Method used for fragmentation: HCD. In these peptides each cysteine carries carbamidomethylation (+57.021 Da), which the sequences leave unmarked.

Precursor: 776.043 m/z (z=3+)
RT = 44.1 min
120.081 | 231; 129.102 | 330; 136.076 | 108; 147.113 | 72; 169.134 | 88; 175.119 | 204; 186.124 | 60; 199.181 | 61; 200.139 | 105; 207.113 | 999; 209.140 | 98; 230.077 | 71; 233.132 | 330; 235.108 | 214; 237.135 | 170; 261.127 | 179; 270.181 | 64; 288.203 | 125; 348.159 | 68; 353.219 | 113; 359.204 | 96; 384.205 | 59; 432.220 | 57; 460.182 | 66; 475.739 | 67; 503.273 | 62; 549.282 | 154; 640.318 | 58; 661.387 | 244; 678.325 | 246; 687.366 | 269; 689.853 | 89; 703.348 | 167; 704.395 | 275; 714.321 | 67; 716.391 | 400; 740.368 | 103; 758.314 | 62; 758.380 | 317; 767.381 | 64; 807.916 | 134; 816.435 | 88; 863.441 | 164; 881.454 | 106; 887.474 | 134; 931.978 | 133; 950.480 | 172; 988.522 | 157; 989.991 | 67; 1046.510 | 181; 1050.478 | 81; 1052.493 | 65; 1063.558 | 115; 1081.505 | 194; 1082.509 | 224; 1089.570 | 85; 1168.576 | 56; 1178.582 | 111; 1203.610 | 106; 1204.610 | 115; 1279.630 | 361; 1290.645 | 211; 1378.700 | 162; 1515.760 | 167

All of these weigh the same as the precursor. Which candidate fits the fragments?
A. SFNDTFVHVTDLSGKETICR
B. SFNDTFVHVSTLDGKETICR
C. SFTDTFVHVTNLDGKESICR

Answer: A

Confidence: secure
Peaks accounted for: 120.081 (imm. F); 175.119 (y1); 186.124 (internal GK); 207.113 (a2); 209.140 (internal VH-CO); 230.077 (internal ND); 235.108 (b2); 237.135 (internal VH); 384.205 (internal FVH); 432.220 (y7 2+); 475.739 (y8 2+); 549.282 (y4); 640.318 (y11 2+); 678.325 (y5); 689.853 (y12 2+); 758.380 (y13 2+); 807.916 (y14 2+); 863.441 (y7); 881.454 (y15 2+); 931.978 (y16 2+); 950.480 (y8); 1046.510 (y18 2+); 1063.558 (y9); 1178.582 (y10); 1279.630 (y11); 1378.700 (y12); 1515.760 (y13)